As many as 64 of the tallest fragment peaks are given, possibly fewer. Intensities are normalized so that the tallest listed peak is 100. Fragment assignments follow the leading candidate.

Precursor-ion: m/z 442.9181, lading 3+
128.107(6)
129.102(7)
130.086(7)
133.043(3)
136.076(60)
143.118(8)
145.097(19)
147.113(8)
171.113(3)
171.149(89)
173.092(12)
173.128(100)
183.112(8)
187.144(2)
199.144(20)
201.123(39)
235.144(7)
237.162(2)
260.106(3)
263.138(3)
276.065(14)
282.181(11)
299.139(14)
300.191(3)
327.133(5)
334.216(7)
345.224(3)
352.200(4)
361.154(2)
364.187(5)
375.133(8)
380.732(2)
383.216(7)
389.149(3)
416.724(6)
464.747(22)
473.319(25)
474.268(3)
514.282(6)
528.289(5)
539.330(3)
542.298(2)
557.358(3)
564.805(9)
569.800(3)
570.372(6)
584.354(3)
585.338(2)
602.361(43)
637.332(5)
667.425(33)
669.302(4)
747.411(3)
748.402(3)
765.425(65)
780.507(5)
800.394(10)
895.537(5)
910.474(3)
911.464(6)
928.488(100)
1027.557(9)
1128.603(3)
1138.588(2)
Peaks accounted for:
173.13: internal VT-CO
928.49: y7
171.15: a2
765.43: y6
136.08: imm(Y)
602.36: y5
201.12: internal VT
473.32: y4
464.75: y7++
199.14: b2
299.14: internal YY-CO
282.18: b3-H2O
1027.56: y8
564.81: y9++
183.11: internal VT-H2O
147.11: y1
129.10: y1-H2O
383.22: y6++
235.14: internal VY-CO
130.09: y1-NH3
514.28: y8++
364.19: internal TVY
327.13: internal YY
584.35: y5-H2O
263.14: internal VY
748.40: y6-NH3
300.19: b3
910.47: y7-H2O
747.41: y6-H2O
1128.60: y9
585.34: y5-NH3
237.16: y4++
Candidate: VVTVYYEGRLK
Probability: 0.99
Next best: n/a
Modifications: none
Molecular formula: C62H99N15O17
Theoretical neutral mass: 1325.7343 Da
Mass error: -1.4 ppm
Bond coverage: 7 of 10
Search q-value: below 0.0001
Order not shown by the fragments: G8-L10

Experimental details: Taxonomy: Trichoplusia ni. The sample: strain: High Five cells; material: purified recombinant human UBR4/KCMF1/CALM1 complex with copurified insect proteins; extract: HisTrap affinity and size-exclusion purification. enzyme=trypsin. Instrument and fragmentation method: Orbitrap Exploris 480, HCD.